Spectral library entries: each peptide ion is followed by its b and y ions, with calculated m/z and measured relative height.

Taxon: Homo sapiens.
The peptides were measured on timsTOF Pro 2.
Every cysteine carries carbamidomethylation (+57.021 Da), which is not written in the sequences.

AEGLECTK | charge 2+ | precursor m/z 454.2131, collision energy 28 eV
```
248.160 38 = y2
408.191 73 = y3
537.234 27 = y4
650.318 37 = y5
707.339 100 = y6
836.382 9 = y7
```

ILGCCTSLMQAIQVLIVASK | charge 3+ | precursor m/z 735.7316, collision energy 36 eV
```
517.334 64 = y5
604.258 43 = b5
630.419 39 = y6
729.487 18 = y7
857.545 69 = y8
1036.462 100 = b9
```

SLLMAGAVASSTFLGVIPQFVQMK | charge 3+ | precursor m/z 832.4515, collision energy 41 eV
```
201.123 16 = b2
505.280 100 = y4
652.349 76 = y5
814.449 16 = b9
877.460 56 = y7
926.505 77 = y17^2
990.544 71 = y8
1089.613 84 = y9
1146.634 16 = y10
1259.718 77 = y11
```

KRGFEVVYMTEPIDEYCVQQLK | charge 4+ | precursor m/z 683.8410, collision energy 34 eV
```
260.197 24 = y2
359.206 52 = b6^2
388.255 20 = y3
490.272 44 = b8^2
516.314 94 = y4
555.792 78 = b9^2
615.382 61 = y5
618.336 44 = b5
670.837 18 = b11^2
696.845 25 = y11^2
717.404 59 = b6
719.363 100 = b12^2
775.413 77 = y6
816.473 39 = b7
833.419 76 = b14^2
938.476 60 = y7
979.472 50 = b16^2
979.536 47 = b8
1059.487 20 = b17^2
1067.519 9 = y8
1110.576 59 = b9
1182.546 61 = y9
1211.624 10 = b10
1340.667 12 = b11
```

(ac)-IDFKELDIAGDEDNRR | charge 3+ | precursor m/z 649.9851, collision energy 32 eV
```
402.683 87 = y6^2
675.335 100 = b5
788.419 64 = b6
804.359 65 = y6
903.446 29 = b7
1144.589 71 = b10
1160.529 58 = y10
1273.613 63 = y11
```

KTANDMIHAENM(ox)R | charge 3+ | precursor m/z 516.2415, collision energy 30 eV
```
387.172 100 = y6^2
415.230 32 = b4
436.197 42 = y3
443.714 81 = y7^2
456.224 49 = b8^2
509.234 22 = y8^2
530.257 74 = b5
556.264 21 = b10^2
565.240 75 = y4
566.747 65 = y9^2
623.769 53 = y10^2
636.277 9 = y5
659.287 25 = y11^2
661.297 11 = b6
709.811 45 = y12^2
773.336 48 = y6
774.381 19 = b7
886.420 75 = y7
1132.487 9 = y9
```

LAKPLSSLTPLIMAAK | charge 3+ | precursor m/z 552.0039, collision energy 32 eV
```
218.150 27 = y2
289.187 55 = y3
372.228 22 = y7^2
420.228 57 = y4
456.282 19 = b9^2
479.294 45 = y9^2
523.360 34 = b5
533.312 100 = y5
610.392 28 = b6
646.396 52 = y6
683.412 53 = b13^2
697.424 21 = b7
743.448 23 = y7
810.508 8 = b8
844.496 37 = y8
911.556 9 = b9
1244.728 8 = y12
```

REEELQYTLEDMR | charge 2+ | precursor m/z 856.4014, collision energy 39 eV
```
306.159 100 = y2
421.186 68 = y3
544.236 67 = b4
663.313 33 = y5
927.424 51 = y7
948.442 13 = b7
1162.574 62 = b9
1291.616 20 = b10
1297.609 13 = y10
1406.643 39 = b11
1537.684 26 = b12
```

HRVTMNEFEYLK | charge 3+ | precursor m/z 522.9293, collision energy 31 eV
```
247.645 52 = b4^2
294.167 72 = b2
313.166 54 = b5^2
370.187 34 = b6^2
423.260 48 = y3
434.708 64 = b7^2
494.283 100 = b4
508.243 34 = b8^2
552.303 35 = y4
572.764 51 = b9^2
625.324 51 = b5
699.371 34 = y5
739.367 9 = b6
828.414 7 = y6
868.409 41 = b7
1015.478 20 = b8
1144.520 18 = b9
```

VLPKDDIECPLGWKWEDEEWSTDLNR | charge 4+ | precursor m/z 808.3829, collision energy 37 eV
```
289.162 9 = y2
353.180 18 = y6^2
402.246 37 = y3
446.220 4 = y7^2
455.748 17 = b8^2
517.273 22 = y4
535.763 7 = b9^2
618.321 31 = y5
668.361 7 = b6
669.342 11 = b12^2
705.353 100 = y6
781.445 7 = b7
826.429 7 = b14^2
854.384 38 = y13^2
891.432 32 = y7
910.488 18 = b8
975.935 16 = y15^2
983.990 24 = b16^2
1020.474 10 = y8
1070.519 9 = b9
1081.003 7 = y17^2
1106.025 4 = b18^2
1149.517 6 = y9
1161.018 3 = y18^2
1170.546 17 = b19^2
1263.586 26 = b20^2
1264.544 18 = y10
1280.656 7 = b11
1337.677 3 = b12
1393.587 13 = y11
1523.756 21 = b13
1579.666 3 = y12
```

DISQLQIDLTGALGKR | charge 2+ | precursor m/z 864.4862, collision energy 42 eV
```
229.118 14 = b2
316.150 83 = b3
360.235 57 = y3
444.209 100 = b4
473.319 16 = y4
544.357 62 = y5
557.293 87 = b5
601.378 31 = y6
685.352 58 = b6
702.426 99 = y7
798.436 34 = b7
815.510 56 = y8
913.463 48 = b8
930.537 90 = y9
1026.547 62 = b9
1043.621 13 = y10
1127.594 91 = b10
1171.679 97 = y11
1284.763 53 = y12
1412.822 57 = y13
1499.854 30 = y14
```